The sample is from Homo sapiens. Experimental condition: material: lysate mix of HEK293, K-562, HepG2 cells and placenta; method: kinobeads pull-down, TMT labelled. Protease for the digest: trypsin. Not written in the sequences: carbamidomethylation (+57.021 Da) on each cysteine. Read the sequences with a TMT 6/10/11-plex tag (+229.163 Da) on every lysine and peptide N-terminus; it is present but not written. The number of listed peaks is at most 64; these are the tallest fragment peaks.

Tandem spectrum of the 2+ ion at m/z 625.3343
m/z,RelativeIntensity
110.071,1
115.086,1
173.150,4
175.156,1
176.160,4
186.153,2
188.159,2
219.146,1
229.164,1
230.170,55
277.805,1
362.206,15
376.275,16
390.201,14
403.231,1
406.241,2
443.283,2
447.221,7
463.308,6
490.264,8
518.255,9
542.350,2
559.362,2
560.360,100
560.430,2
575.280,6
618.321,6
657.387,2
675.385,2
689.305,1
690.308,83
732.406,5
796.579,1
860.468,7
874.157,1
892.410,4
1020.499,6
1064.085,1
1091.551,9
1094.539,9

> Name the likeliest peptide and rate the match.
* CGAGDPSK (confidence 0.99)

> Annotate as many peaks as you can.
230.170 → intact tag
362.206 → a(1)
376.275 → y(1)
390.201 → b(1)
447.221 → b(2)
463.308 → y(2)
490.264 → a(3)
518.255 → b(3)
542.350 → y(3)-H2O
560.360 → y(3)
575.280 → b(4)
675.385 → y(4)
690.308 → b(5)
732.406 → y(5)
860.468 → y(7)

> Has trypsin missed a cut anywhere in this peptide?
No, none.

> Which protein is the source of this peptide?
Ephrin type-A receptor 4 (EPHA4, P54764), residues 369 to 376.

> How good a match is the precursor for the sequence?
The expected m/z is 625.3342, making the error +0.2 ppm.